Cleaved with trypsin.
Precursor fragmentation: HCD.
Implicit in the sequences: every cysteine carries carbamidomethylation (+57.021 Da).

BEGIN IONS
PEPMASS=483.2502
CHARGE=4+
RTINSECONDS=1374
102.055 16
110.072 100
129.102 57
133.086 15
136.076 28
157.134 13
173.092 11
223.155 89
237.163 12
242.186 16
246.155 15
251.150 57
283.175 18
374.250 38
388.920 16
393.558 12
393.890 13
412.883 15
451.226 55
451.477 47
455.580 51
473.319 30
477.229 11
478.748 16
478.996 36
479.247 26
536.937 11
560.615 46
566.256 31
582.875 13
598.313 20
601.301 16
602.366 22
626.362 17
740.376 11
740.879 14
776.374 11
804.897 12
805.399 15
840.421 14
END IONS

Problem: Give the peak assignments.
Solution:
| m/z | ion |
|---|---|
| 102.055 | imm. E |
| 110.072 | imm. H |
| 129.102 | y1-18 |
| 136.076 | imm. Y |
| 223.155 | a2 |
| 237.163 | y4(2+) |
| 251.150 | b2 |
| 374.250 | y3 |
| 393.558 | y9(3+) |
| 393.890 | y9(3+) 13C |
| 451.226 | b4 |
| 455.580 | y11(3+) |
| 473.319 | y4 |
| 478.748 | prec-18(4+) |
| 478.996 | prec-17(4+) |
| 479.247 | prec-17(4+) 13C |
| 536.937 | y13(3+) |
| 560.615 | y14(3+) |
| 566.256 | b5 |
| 598.313 | y15(3+) |
| 602.366 | y5 |
| 740.376 | y12(2+) |
| 740.879 | y12(2+) 13C |
| 804.897 | y13(2+) |
| 805.399 | y13(2+) 13C |
| 840.421 | y14(2+) |

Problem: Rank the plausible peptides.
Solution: HIAEDADRKYEEVARK
Reliability: 0.99
Also possible: none found

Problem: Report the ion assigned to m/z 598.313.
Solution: m/z 598.313 corresponds to y15(3+), i.e. the last 15 residues (IAEDADRKYEEVARK), charge 3+.